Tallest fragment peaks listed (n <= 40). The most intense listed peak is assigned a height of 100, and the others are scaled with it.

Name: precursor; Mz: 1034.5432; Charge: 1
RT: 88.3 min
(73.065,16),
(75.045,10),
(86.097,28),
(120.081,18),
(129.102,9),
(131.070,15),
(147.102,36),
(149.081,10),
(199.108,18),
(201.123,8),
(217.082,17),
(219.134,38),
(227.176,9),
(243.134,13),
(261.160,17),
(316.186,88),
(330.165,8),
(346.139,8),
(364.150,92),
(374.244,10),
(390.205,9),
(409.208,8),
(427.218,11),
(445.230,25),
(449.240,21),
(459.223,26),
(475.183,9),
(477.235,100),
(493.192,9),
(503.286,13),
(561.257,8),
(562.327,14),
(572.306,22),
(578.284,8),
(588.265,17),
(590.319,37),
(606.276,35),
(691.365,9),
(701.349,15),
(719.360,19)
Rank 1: SEFLIEPTV
Confidence: near certain
Precursor mass error: +2.7 ppm; Backbone bonds with an ion: 6 of 8; Protein match: Zinc finger protein 292 (ZNF292, O60281); Protein positions: 392-400; Species: Homo sapiens; Residues whose order the peaks leave open: S1-E2, T8-V9
Peak identities: 219.134 is y2 | 316.186 is y3 | 445.230 is y4 | 217.082 is b2 | 364.150 is b3 | 477.235 is b4 | 590.319 is b5 | 719.360 is b6 | 201.123 is y2-H2O | 427.218 is y4-H2O | 459.223 is b4-H2O | 572.306 is b5-H2O | 701.349 is b6-H2O | 449.240 is a4 | 562.327 is a5 | 691.365 is a6 | 199.108 is internal PT | 227.176 is internal LI | 243.134 is internal IE | 261.160 is internal FL | 374.244 is internal FLI | 390.205 is internal EFL | 503.286 is internal EFLI | 86.097 is Imm-L/I | 120.081 is Imm-F

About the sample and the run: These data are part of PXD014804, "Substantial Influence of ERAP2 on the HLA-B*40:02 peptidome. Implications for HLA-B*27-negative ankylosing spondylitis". Sample origin: Homo sapiens. Conditions of this sample: strain: HMy2.C1R transfected with HLA-B*40:02; material: B lymphoblastoid cells; extract: HLA class I-bound peptides (W6/32 immunoaffinity, acid elution). Which protease was used? None; the peptides were measured undigested. The instrument was Q Exactive, and the fragmentation method was HCD.